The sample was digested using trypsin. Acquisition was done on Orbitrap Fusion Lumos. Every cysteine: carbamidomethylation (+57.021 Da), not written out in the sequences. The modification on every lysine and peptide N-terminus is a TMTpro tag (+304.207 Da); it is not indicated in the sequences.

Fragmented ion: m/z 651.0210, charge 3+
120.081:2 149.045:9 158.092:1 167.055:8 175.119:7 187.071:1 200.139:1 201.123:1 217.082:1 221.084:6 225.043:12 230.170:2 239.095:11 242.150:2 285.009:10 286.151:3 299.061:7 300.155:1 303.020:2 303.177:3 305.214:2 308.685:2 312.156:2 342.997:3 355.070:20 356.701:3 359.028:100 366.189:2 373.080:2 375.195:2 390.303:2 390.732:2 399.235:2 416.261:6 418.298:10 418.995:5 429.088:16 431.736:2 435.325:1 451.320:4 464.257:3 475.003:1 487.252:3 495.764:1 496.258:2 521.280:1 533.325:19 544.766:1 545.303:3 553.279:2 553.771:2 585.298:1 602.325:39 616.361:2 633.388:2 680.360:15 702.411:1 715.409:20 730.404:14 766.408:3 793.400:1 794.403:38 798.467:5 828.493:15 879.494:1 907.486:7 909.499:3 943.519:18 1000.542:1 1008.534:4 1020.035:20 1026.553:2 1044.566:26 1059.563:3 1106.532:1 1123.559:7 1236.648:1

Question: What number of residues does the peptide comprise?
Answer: The peptide is 14 residues long.

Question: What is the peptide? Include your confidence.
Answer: IDM(ox)NLTDLLGELQR 0.99

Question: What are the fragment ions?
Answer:
- y5, 602.325
- b4, 794.403
- y9, 1044.566
- y6, 715.409
- b2, 533.325
- y8, 943.519
- y7, 828.493
- b3, 680.360
- b4-CH4SO, 730.404
- b1, 418.298
- y1, 175.119
- b7, 1123.559
- b5, 907.486
- y3, 416.261
- b6, 1008.534
- y4, 545.303
- y2-NH3, 286.151
- b7-CH4SO, 1059.563
- y2, 303.177
- a4, 766.408
- cleaved tag, 305.214
- b3-CH4SO, 616.361
- y9-H2O, 1026.553
- a1, 390.303
- y3-NH3, 399.235
- int(LQ), 242.150
- int(TD), 217.082
- int(LGE), 300.155
- a5, 879.494
- y5-NH3, 585.298
- b7-NH3, 1106.532
- int(GE), 187.071
- b8, 1236.648
- y1-NH3, 158.092